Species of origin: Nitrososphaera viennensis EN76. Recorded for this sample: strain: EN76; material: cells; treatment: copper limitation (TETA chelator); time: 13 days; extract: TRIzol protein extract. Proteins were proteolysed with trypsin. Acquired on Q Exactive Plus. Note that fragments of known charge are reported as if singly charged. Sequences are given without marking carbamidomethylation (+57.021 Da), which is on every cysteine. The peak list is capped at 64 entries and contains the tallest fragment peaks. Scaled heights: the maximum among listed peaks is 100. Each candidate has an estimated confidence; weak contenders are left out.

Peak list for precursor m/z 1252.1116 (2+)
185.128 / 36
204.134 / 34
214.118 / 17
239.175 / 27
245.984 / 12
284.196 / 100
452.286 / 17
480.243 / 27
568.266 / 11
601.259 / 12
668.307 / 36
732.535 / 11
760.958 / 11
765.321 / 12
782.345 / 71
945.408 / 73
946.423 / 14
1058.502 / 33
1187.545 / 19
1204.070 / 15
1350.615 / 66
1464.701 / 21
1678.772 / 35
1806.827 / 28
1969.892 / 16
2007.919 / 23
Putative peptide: IAVVNAEGANTLYELYNGMFEGK [0.99]
Modified residues: none
Theoretical neutral mass: 2502.2101 Da
Bond coverage: 12 of 22
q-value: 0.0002
Protein's organism: Nitrososphaera viennensis
Ion assignments: 185.128 is b2, 204.134 is y2, 214.118 is internal-VN, 284.196 is b3, 480.243 is y4, 668.307 is y6, 765.321 is y7-17, 782.345 is y7, 945.408 is y8, 1058.502 is y9, 1187.545 is y10, 1350.615 is y11, 1678.772 is y14, 1806.827 is y16